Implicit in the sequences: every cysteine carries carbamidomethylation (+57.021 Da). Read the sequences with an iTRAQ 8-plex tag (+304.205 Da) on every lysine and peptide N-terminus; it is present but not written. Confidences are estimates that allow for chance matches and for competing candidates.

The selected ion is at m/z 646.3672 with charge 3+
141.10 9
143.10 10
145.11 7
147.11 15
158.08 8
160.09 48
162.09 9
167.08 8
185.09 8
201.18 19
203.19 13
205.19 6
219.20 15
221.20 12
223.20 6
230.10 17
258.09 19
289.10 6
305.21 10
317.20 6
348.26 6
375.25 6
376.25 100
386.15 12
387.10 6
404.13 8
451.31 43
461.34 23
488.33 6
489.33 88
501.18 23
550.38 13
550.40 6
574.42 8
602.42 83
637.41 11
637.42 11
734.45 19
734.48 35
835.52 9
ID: AILPCQDTPSVK
How sure: confident, 99%
Molecular formula: C71[13C]14H145N21[15N]2O25S
Precursor mass error: -5.9 ppm
Intensity explained: 65%
Protein: Leukotriene A-4 hydrolase (Lta4h, P24527)
Taxon: Mus musculus
Neutral mass: 1936.080 Da
Matched peaks: 451.31 [y1] | 550.38 [y2] | 637.42 [y3] | 734.48 [y4] | 835.52 [y5] | 376.25 [b1] | 489.33 [b2] | 602.42 [b3] | 348.26 [a1] | 461.34 [a2] | 574.42 [a3] | 167.08 [PS-H2O internal] | 185.09 [PS internal] | 230.10 [PC-CO internal] | 258.09 [PC internal] | 289.10 [CQ internal] | 386.15 [PCQ internal] | 305.21 [tag ion]

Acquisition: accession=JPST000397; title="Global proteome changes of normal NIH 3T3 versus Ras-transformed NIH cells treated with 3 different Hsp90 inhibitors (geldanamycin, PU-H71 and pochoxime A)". Material from Mus musculus was analysed. The sample: material: cultured fibroblast cells; time: 24 h treatment; medium: DMEM with 10% fetal bovine serum; mixed in run: normal NIH-3T3 and Ras-transformed NIH-3T3 cells treated with vehicle (DMSO), geldanamycin, PU-H71 or pochoxime A. Digest: trypsin. MS instrument: TripleTOF 5600.